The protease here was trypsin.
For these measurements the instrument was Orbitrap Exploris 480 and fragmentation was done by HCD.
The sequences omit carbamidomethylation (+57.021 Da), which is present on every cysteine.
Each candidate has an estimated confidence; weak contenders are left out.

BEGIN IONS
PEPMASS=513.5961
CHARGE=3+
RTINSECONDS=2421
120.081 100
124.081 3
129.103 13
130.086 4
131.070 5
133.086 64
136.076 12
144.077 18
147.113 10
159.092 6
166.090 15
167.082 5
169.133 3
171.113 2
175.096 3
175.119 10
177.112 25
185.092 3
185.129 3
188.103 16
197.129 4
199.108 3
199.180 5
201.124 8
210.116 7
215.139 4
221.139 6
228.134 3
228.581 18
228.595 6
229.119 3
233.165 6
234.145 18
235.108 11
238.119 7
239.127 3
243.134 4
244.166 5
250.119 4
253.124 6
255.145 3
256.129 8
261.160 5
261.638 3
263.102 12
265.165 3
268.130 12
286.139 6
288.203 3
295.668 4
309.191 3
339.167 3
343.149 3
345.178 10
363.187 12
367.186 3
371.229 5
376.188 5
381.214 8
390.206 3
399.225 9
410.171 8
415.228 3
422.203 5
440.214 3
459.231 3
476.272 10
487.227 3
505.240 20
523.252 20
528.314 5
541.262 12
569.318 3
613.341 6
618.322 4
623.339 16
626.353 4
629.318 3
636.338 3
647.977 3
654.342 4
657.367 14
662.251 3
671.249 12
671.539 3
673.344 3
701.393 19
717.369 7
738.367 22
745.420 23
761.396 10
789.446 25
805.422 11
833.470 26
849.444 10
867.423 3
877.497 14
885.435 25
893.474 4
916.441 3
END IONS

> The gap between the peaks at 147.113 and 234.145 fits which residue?
Difference 87.032, in line with serine (S) (residue mass 87.032).

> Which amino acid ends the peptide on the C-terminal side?
K (lysine).

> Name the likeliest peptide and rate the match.
PSAPSTLFDFLESK
Conf.: 0.99

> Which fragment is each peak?
147.113 -> y1, 234.145 -> y2, 363.187 -> y3, 476.272 -> y4, 623.339 -> y5, 738.367 -> y6, 885.435 -> y7, 185.092 -> b2, 256.129 -> b3, 440.214 -> b5, 541.262 -> b6, 654.342 -> b7, 916.441 -> b9, 129.103 -> y1-H2O, 130.086 -> y1-NH3, 345.178 -> y3-H2O, 867.423 -> y7-H2O, 167.082 -> b2-H2O, 238.119 -> b3-H2O, 422.203 -> b5-H2O, 523.252 -> b6-H2O, 636.338 -> b7-H2O, 228.134 -> a3, 626.353 -> a7, 268.130 -> internal PST-H2O, 286.139 -> internal PST, 376.188 -> internal LFD, 390.206 -> internal FLE, 399.225 -> internal PSTL, 410.171 -> internal FDF, 120.081 -> imm. F

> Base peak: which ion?
That peak, m/z 120.081, is imm. F: the immonium ion of phenylalanine.

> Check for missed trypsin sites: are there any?
No missed cleavages.

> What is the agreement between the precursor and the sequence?
Theoretical m/z 513.5961; mass error 0.0 ppm.